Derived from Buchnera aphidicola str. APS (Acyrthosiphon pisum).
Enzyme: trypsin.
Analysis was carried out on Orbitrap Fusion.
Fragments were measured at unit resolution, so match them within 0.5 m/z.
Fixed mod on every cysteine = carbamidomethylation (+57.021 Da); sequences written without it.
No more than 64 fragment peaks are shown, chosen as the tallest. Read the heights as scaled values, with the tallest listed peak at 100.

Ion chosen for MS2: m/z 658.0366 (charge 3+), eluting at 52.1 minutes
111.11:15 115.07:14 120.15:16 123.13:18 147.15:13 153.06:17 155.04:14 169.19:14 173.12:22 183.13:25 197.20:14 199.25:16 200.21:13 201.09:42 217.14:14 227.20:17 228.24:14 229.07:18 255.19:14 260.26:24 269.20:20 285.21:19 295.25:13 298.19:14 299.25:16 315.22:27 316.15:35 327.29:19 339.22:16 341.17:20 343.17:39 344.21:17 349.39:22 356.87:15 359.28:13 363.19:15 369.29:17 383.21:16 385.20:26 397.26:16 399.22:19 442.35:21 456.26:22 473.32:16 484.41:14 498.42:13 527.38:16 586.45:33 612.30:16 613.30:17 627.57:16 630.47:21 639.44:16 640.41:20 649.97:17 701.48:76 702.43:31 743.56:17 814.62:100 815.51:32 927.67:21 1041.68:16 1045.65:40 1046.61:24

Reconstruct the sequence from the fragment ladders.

Neutral precursor mass: 1971.088 Da, from m/z 658.0366 at charge 3+.

Take water plus a proton (19.018) as the start and read the y series from the C-terminus:
y1 147.15: +128.13 = K/Q
y2 260.26: +113.11 = L/I
y3 359.28: +99.02 = V
y4 473.32: +114.04 = N
y5 586.45: +113.13 = L/I
y6 701.48: +115.03 = D
y7 814.62: +113.14 = L/I
y8 927.67: +113.05 = L/I
y9 1041.68: +114.01 = N
The whole peptide (MH+) lies 930.42 above the last y ion, matching unidentified residues

From a start of one proton (1.007), the b ions read from the N-terminal end:
b2 201.09: +200.08 = a gap consistent with A + E, or L/I + S, or T + V
b3 316.15: +115.06 = D
b 630.47: +314.32 = a gap consistent with K/Q + W
b 743.56: +113.09 = L/I
b 1045.65: +302.09 = unidentified residues

Across the two ladders, b 743.56 to the complement of y 1041.68: 187.86 = a gap consistent with G + M, or S + T

Together the steps give (200.08 Da)D(314.32 Da)L(187.86 Da)NLLDLNVL(K/Q), with each open stretch written as its mass. I and L are not distinguished.

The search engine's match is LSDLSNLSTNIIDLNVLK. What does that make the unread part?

200.08: LS, 200.116 by calculation
314.32: LSN, 314.159 by calculation
187.86: ST, 188.080 by calculation
The whole peptide comes to 1971.089 Da, against 1971.088 measured.

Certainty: 99%
Assigned peaks:
147.15: y1
173.12: a2
183.13: b2-18
201.09: b2
260.26: y2
298.19: b3-18
316.15: b3
359.28: y3
473.32: y4
498.42: b5-18
586.45: y5
612.30: b6-18
613.30: b6-17
627.57: b12-18^2
630.47: b6
701.48: y6
702.43: y6 isotope
743.56: b7
814.62: y7
815.51: y7 isotope
927.67: y8
1041.68: y9
1045.65: b10
1046.61: b10 isotope